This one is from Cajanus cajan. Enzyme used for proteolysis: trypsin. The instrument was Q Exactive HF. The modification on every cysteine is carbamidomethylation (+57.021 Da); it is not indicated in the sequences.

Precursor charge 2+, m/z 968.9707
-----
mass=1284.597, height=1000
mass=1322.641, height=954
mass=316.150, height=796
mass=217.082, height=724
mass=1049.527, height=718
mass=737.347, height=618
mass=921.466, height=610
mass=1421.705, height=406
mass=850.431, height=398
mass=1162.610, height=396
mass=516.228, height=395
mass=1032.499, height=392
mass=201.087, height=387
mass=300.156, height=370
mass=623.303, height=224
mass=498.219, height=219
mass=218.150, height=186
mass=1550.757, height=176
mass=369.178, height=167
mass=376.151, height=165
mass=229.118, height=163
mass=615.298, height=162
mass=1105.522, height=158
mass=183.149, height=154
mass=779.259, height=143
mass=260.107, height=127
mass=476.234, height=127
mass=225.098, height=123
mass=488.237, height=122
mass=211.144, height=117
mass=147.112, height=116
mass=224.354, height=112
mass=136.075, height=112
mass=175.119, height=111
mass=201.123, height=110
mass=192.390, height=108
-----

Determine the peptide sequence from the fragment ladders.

Precursor: m/z 968.9707; charge: 2+; neutral mass: 1935.927 Da.

For the y series, read from the C-terminus and start from water plus a proton (19.018):
y1 147.112: +128.094 = K
y2 218.150: +71.038 = A
y4 476.234: +258.084 = maybe E + E
y5 623.303: +147.069 = F
y6 737.347: +114.044 = N
y7 850.431: +113.084 = L/I
y8 921.466: +71.035 = A
y9 1049.527: +128.061 = Q
y10 1162.610: +113.083 = L/I
y11 1322.641: +160.031 = C(+57.02)
y12 1421.705: +99.064 = V
y13 1550.757: +129.052 = E
Whole peptide (MH+) minus the last y ion: 386.18 = a gap of unknown composition

b series from the N-terminal end, starting value H+ (1.007):
b2 217.082: +216.075 = a gap that may be D + T, or E + S (this step gives no order)
b3 316.150: +99.068 = V
b5 516.228: +200.078 = a gap that may be A + E (this step gives no order)
b6 615.298: +99.070 = V

Between the cleavages of b 316.150 and y 1550.757, by the precursor mass: 71.03 = A

These singly charged ions give only part of the sequence: (216.075 Da)VAEVCLQALNF(258.084 Da)AK. Mass does not tell L from I, so L stands for either.

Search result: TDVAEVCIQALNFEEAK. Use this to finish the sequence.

- TD: calculated 216.075, observed 216.075
- EE: calculated 258.085, observed 258.084
Calculated mass 1935.925 Da; observed 1935.927 Da.

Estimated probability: 99%
Assignments:
ion	m/z
y1 +K	147.112
y2 +A	218.150
y4 +EE	476.234
y5 +F	623.303
y6 +N	737.347
y7 +L	850.431
y8 +A	921.466
y9 +Q	1049.527
y10 +I	1162.610
y11 +C	1322.641
y12 +V	1421.705
y13 +E	1550.757
b2 +TD	217.082
b3 +V	316.150
b5 +AE	516.228
b6 +V	615.298
y2-NH3	201.123
y9-NH3	1032.499
b4-H2O	369.178
b5-H2O	498.219
a5	488.237
int AE	201.087
int EV	229.118
int VC	260.107
int VAE	300.156